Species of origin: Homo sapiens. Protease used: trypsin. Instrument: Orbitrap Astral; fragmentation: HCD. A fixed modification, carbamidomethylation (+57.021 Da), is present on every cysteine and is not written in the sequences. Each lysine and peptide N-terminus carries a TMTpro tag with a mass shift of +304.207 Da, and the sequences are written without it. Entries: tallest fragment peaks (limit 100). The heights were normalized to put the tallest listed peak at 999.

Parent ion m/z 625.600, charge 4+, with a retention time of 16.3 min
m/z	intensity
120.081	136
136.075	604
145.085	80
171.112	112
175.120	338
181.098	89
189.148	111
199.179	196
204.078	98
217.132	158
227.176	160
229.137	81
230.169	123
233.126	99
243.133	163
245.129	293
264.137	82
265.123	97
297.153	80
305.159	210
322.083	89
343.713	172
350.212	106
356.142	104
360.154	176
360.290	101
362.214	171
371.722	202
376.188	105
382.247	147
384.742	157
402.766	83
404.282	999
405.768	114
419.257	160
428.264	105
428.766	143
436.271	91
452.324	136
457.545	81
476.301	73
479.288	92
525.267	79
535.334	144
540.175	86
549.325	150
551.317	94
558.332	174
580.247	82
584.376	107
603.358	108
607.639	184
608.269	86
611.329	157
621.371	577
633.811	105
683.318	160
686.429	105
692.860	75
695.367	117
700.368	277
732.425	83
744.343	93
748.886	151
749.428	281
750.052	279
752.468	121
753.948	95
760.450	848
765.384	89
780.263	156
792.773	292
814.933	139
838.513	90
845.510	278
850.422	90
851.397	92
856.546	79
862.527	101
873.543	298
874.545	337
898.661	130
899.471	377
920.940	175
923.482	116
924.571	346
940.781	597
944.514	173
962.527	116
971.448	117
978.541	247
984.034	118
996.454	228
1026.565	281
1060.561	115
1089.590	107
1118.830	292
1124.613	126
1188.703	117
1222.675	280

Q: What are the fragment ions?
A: 175.120 y1, 621.371 y5, 749.428 y6, 862.527 y7, 1124.613 y9, 611.329 y10^2, 692.860 y11^2, 404.282 b1, 760.450 b5, 873.543 b6, 305.159 y2-17, 603.358 y5-18, 748.886 y12-17^2, 584.376 b3-18, 360.154 internal PFD, 376.188 internal FDL, 120.081 immonium F, 136.075 immonium Y

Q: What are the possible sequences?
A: VPTTGIIEYPFDLQSVIFR
Certainty: 0.99
Competing matches: none

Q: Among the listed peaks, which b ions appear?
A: b1, b5 and b6.